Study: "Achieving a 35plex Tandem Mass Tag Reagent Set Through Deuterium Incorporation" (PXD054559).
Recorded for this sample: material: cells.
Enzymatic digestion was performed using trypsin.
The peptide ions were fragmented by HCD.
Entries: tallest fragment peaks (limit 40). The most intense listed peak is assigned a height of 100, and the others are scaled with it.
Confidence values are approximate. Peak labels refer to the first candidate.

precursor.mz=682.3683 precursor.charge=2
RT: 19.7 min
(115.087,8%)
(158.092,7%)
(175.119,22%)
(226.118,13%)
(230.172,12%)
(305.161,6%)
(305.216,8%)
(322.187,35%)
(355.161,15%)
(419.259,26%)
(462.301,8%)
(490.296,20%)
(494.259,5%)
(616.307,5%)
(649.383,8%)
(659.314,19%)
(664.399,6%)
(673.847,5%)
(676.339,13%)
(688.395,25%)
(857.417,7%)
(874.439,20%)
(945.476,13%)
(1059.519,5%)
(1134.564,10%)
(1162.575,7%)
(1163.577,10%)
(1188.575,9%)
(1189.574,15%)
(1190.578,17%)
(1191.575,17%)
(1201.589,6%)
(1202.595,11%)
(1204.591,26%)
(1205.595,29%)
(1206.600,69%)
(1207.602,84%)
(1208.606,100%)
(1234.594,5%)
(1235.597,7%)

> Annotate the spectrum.
y1-NH3 158.092 | y1 175.119 | y2-NH3 305.161 | intact tag 305.216 | y2 322.187 | internal-PQE 355.161 | b1 419.259 | a2 462.301 | b2 490.296 | y5-NH3 659.314 | parent-NH3²⁺ 673.847 | y5 676.339 | b4 688.395 | y7-NH3 857.417 | y7 874.439 | y8 945.476

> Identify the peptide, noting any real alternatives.
#1 [TMTpro]-NAPTPQEFR	99%